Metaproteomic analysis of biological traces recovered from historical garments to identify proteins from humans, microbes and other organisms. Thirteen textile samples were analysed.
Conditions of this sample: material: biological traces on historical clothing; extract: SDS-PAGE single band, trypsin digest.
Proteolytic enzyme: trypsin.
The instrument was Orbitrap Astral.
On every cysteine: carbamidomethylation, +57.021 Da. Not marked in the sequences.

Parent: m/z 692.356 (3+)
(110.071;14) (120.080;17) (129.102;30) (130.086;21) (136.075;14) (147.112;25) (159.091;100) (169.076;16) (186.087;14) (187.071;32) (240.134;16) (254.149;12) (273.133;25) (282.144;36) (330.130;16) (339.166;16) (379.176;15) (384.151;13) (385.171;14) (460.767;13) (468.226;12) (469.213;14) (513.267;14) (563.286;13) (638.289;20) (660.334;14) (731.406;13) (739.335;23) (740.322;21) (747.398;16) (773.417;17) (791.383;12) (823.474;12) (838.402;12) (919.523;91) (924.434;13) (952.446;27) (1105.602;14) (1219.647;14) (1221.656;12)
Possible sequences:
#1 QGLGEGNTVNWPATDKFIK | 0.90
Theoretical neutral mass: 2074.0484 Da
Observed mass: 2074.046 Da
Fragment matches: 120.080 imm(F), 129.102 y1-H2O, 130.086 y1-NH3, 147.112 y1, 159.091 imm(W), 186.087 b2, 187.071 int GE, 282.144 b3-NH3, 339.166 b4-NH3, 385.171 int PATD, 513.267 int PATDK, 638.289 b7-H2O, 660.334 int PATDKF, 739.335 b8-H2O, 740.322 b8-NH3, 838.402 b9-H2O, 919.523 y8, 952.446 b10-H2O, 1105.602 y9, 1219.647 y10